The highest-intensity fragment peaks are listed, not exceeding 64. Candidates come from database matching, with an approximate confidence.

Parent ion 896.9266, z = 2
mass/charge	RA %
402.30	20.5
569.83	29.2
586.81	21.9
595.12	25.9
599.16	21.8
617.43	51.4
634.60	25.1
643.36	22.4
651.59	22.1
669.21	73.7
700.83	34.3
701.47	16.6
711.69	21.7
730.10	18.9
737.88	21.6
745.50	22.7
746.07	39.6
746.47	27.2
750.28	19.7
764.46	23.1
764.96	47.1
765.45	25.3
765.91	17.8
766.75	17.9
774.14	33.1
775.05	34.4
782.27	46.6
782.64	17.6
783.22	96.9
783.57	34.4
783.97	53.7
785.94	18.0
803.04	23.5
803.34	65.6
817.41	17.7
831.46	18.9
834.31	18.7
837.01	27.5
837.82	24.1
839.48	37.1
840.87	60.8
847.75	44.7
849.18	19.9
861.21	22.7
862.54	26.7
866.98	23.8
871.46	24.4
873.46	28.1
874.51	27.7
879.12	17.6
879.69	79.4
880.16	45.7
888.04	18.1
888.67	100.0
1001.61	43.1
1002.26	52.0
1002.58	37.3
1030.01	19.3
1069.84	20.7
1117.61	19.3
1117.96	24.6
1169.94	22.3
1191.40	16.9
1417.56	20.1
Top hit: TSSTNGEDQKQSQNLR
Confidence in the match: probable
PTMs: none | Molecular formula: C69H117N25O31 | Theoretical neutral mass: 1791.8347 Da | Mass error: +2.2 ppm | Explained intensity: 12% | Bond coverage: 6 of 15 | From protein: Caffeoyl-CoA O-methyltransferase 1 (CCOAOMT1, O49499) | Neutral mass: 1791.839 Da | Order not shown by the fragments: T1-S2, S3-D8, S12-Q13, N14-R16
Marked peaks: y3 402.30 | y5 617.43 | y6 745.50 | y14 2+ 803.34 | y7 873.46 | p-H2O 2+ 888.04 | y8 1001.61

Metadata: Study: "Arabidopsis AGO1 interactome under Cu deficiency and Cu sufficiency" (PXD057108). The sample was taken from Arabidopsis thaliana. The study searches for proteins interacting with ARGONAUTE 1 (AGO1) in Arabidopsis seedlings grown under copper deficiency or copper sufficiency. Twin-Strep-tagged AGO1 complexes from independent transgenic lines were affinity purified and identified by tandem MS, with a TST-GFP line as a control for nonspecific binding. Conditions of this sample: strain: Col-0; material: seedlings; time: 12 days growth; extract: Strep-Tactin affinity purification of TST-AGO1 complexes. Protein cleavage by trypsin. Acquisition: CID on Orbitrap Fusion. The fragment scans are low resolution (about ±0.5 m/z).